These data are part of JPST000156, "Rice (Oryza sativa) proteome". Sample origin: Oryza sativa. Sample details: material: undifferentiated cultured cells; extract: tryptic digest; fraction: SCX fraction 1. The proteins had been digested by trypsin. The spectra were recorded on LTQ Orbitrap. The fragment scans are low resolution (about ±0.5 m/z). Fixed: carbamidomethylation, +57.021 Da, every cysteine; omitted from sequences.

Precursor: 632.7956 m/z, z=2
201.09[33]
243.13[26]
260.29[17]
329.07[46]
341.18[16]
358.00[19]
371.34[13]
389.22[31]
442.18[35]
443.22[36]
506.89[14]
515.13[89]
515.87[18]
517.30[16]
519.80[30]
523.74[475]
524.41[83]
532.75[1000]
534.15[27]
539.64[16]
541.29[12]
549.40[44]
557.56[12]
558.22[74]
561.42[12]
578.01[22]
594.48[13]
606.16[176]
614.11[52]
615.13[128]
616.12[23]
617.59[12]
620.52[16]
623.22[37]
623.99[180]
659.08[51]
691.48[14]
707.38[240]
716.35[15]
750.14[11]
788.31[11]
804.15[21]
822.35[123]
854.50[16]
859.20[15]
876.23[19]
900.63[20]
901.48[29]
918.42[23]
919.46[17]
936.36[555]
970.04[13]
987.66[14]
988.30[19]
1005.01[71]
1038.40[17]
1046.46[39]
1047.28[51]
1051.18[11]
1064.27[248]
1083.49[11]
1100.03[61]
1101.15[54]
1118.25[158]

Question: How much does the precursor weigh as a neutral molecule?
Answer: Computed: 1263.577 Da. Method: (m/z − 1.00728) × 2.

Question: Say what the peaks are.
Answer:
* 389.22 = y3 +EIK
* 549.40 = y4 +C
* 606.16 = y5 +G
* 707.38 = y6 +T
* 822.35 = y7 +D
* 936.36 = y8 +N
* 1064.27 = y9 +Q
* 532.75 = y9++
* 201.09 = b2 +SI
* 329.07 = b3 +Q
* 443.22 = b4 +N
* 558.22 = b5 +D
* 659.08 = b6 +T
* 1118.25 = b10
* 243.13 = y2-NH3
* 804.15 = y7-H2O
* 918.42 = y8-H2O
* 1046.46 = y9-H2O
* 1047.28 = y9-NH3
* 523.74 = y9-H2O++
* 623.99 = prec-H2O++
* 919.46 = y8-H2O iso1

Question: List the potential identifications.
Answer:
* SIQNDTGCEIK: 0.99